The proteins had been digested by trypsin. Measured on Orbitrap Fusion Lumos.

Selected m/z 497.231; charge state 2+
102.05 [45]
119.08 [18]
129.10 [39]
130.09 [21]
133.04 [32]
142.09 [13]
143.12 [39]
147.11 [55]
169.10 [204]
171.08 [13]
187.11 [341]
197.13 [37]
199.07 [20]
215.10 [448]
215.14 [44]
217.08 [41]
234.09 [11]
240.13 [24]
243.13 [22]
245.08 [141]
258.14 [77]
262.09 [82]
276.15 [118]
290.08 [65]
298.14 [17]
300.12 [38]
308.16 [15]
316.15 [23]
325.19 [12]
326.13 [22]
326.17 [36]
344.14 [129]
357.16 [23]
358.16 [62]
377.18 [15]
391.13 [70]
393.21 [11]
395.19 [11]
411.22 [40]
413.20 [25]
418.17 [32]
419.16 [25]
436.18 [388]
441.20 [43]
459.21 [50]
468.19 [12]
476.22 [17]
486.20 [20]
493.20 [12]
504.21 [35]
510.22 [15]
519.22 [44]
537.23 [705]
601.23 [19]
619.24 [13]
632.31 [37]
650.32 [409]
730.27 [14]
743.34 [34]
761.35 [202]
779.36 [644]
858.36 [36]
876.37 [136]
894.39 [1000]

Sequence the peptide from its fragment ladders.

Precursor record: m/z 497.231 | charge 2+ | neutral mass 992.447 Da.

The y-ion series, read from the C-terminus, with a start of 19.018 (water plus a proton):
y1 147.11: +128.09 = K
y2 276.15: +129.04 = E
y3 436.18: +160.03 = C(+57.02)
y4 537.23: +101.05 = T
y5 650.32: +113.09 = L/I
y6 779.36: +129.04 = E
y7 894.39: +115.03 = D
End of the y ladder to MH+: 99.06 = V

b ions, from the N-terminus, starting at a proton (1.007):
b2 215.10: +214.09 = a gap that could be D + V
b3 344.14: +129.04 = E

Sequence matched: VDELTC[Carbamidomethyl]EK (theoretical mass 992.448 Da). The masses do not tell L from I, so that choice is not read from the ladders.

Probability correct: 0.99
Explained peaks:
147.11,y1 +K
276.15,y2 +E
436.18,y3 +C[Carbamidomethyl]
537.23,y4 +T
650.32,y5 +L
779.36,y6 +E
894.39,y7 +D
215.10,b2 +VD
344.14,b3 +E
129.10,y1-H2O
130.09,y1-NH3
258.14,y2-H2O
418.17,y3-H2O
419.16,y3-NH3
519.22,y4-H2O
632.31,y5-H2O
761.35,y6-H2O
876.37,y7-H2O
326.13,b3-H2O
187.11,a2
316.15,a3
197.13,int LT-H2O
215.14,int LT
217.08,int DE-CO
234.09,int TC[Carbamidomethyl]-CO
243.13,int EL
245.08,int DE
262.09,int TC[Carbamidomethyl]
290.08,int C[Carbamidomethyl]E
358.16,int DEL
391.13,int TC[Carbamidomethyl]E
459.21,int DELT
504.21,int ELTC[Carbamidomethyl]
102.05,Imm-E
133.04,Imm-C(cam)